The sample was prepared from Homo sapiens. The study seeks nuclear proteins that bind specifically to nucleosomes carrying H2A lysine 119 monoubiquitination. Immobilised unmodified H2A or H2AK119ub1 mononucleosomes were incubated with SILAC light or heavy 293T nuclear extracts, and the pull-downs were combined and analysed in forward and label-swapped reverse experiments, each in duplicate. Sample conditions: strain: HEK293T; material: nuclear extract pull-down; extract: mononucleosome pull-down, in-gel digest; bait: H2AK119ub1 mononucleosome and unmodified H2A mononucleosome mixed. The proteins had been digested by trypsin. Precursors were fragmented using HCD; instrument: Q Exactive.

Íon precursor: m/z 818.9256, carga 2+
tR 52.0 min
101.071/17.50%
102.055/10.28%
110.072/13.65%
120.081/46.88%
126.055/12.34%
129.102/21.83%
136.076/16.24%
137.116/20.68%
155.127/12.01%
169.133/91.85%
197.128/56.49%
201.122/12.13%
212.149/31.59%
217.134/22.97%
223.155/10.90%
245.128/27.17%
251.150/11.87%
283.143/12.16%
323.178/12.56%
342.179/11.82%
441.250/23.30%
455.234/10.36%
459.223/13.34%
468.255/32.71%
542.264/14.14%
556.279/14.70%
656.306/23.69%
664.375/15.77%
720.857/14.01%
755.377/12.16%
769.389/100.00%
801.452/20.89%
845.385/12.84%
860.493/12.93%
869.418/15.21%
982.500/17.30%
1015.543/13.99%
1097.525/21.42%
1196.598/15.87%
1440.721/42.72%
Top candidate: VPPFVDLNVNSNEGK[Label:13C(6)15N(2)], secure, 99%
Monoisotopic mass: 1635.8348 Da
Precursor error: +1.1 ppm
Intensity explained: 74%
Cleavages seen: 12 of 14
Taxon: Homo sapiens
Measured neutral mass: 1635.837 Da
Residues the ladder does not order: P3-F4, N12-E13
Assigned peaks:
- y1, 155.127
- y2, 212.149
- y4, 455.234
- y5, 542.264
- y6, 656.306
- y7, 755.377
- y8, 869.418
- y9, 982.500
- y10, 1097.525
- y11, 1196.598
- y13, 1440.721
- y13++, 720.857
- y14++, 769.389
- b2, 197.128
- b4, 441.250
- y1-H2O, 137.116
- y3-H2O, 323.178
- a2, 169.133
- int PF-CO, 217.134
- int PF, 245.128
- int PPF, 342.179
- int PFVD, 459.223
- int PPFVD, 556.279
- Imm-E, 102.055
- Imm-F, 120.081